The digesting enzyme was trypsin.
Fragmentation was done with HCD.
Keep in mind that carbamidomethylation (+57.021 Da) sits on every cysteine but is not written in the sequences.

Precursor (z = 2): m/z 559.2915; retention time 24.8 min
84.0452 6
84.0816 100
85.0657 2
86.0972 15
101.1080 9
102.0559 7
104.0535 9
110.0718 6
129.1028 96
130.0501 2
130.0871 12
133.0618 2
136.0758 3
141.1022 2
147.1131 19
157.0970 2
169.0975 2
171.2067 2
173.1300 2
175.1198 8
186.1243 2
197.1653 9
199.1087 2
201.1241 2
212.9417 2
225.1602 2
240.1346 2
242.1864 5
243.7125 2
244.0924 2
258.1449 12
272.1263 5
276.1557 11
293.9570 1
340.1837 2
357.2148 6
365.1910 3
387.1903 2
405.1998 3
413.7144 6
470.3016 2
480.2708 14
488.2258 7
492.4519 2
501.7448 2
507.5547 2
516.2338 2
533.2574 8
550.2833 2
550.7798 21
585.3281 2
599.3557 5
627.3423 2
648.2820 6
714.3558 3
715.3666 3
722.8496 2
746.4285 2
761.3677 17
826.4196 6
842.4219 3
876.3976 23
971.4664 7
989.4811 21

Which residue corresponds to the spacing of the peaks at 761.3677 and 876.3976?
Gap 115.0299: aspartate (D), residue mass 115.0269.

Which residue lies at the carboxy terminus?
Lysine, written K.

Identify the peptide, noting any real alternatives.
KLDLN(deam)QEEK (confidence 0.99)

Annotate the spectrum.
{"Imm-K-NH3": 84.0816, "y1-H2O": 129.1028, "y7": 876.3976, "y8": 989.4811, "precursor-NH3(2+)": 550.7798, "y1": 147.1131, "y6": 761.3677, "Imm-L/I": 86.0972, "y1-NH3": 130.0871, "y2-H2O": 258.1449, "y2": 276.1557, "a1": 101.1080, "y4": 533.2574, "b8": 971.4664, "Imm-E": 102.0559, "Imm-E-H2O": 84.0452, "b3": 357.2148, "y5": 648.2820, "b2": 242.1864, "b7": 842.4219, "y3": 405.1998, "precursor-H2O(2+)": 550.2833, "y3-H2O": 387.1903, "b2-NH3": 225.1602, "y4-NH3": 516.2338, "b4": 470.3016, "b5": 585.3281, "b3-NH3": 340.1837}

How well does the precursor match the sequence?
The calculated m/z is 559.2904, so the error is +1.9 ppm.

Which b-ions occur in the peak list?
b2, b3, b4, b5, b7 and b8.

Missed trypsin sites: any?
1, namely after K1.